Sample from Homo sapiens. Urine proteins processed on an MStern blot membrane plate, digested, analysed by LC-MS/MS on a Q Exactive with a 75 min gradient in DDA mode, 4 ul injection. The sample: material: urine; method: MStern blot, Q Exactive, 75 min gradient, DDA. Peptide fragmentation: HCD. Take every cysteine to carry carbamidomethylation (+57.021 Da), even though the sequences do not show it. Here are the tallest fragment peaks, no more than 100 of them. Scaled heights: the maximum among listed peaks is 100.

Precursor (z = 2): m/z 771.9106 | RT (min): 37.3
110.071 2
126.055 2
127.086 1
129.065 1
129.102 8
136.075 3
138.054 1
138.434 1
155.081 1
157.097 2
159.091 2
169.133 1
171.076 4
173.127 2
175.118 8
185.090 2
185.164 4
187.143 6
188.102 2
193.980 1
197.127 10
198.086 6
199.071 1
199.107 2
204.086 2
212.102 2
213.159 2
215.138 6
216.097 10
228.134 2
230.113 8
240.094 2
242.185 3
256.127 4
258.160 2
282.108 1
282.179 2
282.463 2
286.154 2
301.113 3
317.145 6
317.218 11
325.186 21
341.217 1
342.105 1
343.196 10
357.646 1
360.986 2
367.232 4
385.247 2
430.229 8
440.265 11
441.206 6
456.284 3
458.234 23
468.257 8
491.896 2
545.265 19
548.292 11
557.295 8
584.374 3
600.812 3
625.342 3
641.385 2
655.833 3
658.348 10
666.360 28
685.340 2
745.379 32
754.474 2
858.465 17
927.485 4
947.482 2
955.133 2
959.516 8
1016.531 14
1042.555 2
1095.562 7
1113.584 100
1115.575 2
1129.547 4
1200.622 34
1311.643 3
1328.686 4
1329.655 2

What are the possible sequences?
1. LTQSPGTLSLSPGER | 99%

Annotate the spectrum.
y_1: 175.118
y_4: 458.234
y_5: 545.265
y_6: 658.348
y_7: 745.379
y_8: 858.465
y_9: 959.516
y_10: 1016.531
y_11: 1113.584
y_11^2+: 557.295
y_12: 1200.622
y_12^2+: 600.812
y_13: 1328.686
b_2: 215.138
b_3: 343.196
b_4: 430.229
y_2-H2O: 286.154
y_4-NH3: 441.206
y_11-H2O: 1095.562
y_11-H2O^2+: 548.292
y_13-NH3: 1311.643
y_13-H2O^2+: 655.833
b_2-H2O: 197.127
b_3-H2O: 325.186
a_2: 187.143
int PG-CO: 127.086
int PG: 155.081
int SP-CO: 157.097
int SP: 185.090
int QS-CO: 188.102
int QS-H2O: 198.086
int TQ-H2O: 212.102
int QS: 216.097
int TQ: 230.113
int PGT: 256.127
int TQS: 317.145

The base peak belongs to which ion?
m/z 1113.584 represents y_11, namely the last 11 residues (PGTLSLSPGER), charge 1+.

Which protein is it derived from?
Immunoglobulin kappa variable 3-20 (IGKV3-20, P01619), residues 24 to 38.

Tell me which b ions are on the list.
b2, b3 and b4.

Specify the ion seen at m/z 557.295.
m/z 557.295, ion y_11^2+, the last 11 residues (PGTLSLSPGER), charge 2+.